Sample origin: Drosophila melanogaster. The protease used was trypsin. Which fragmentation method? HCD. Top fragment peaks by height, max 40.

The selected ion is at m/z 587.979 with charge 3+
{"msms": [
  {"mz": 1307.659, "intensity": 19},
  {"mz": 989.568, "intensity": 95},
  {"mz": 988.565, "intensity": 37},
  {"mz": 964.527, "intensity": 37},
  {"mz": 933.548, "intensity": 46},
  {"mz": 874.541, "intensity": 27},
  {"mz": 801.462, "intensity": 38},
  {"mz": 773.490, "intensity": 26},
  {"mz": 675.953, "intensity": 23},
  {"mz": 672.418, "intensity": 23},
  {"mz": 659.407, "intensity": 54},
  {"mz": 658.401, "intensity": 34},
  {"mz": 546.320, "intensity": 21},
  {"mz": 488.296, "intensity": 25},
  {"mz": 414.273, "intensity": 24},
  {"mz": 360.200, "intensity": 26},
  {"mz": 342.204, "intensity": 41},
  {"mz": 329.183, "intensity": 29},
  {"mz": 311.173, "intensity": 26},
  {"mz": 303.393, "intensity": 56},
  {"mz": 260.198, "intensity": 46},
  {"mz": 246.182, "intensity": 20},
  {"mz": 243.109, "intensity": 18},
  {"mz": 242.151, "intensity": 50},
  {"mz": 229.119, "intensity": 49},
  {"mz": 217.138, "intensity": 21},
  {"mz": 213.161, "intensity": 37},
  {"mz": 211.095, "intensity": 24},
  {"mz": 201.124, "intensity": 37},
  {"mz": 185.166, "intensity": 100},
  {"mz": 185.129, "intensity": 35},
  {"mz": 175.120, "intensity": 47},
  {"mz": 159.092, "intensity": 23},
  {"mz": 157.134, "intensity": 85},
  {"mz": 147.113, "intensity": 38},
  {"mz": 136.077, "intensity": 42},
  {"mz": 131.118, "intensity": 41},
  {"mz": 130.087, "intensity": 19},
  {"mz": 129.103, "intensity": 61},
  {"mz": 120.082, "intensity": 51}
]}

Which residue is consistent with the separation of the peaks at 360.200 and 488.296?
The separation is 128.096, consistent with lysine (K) at residue mass 128.095.

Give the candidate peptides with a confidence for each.
IVNQDDLYEALKANR, probability 0.99

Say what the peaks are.
- 175.120: y1+
- 360.200: y3+
- 488.296: y4+
- 672.418: y6+
- 801.462: y7+
- 964.527: y8+
- 1307.659: y11+
- 213.161: b2+
- 185.166: a2+
- 136.077: immonium Y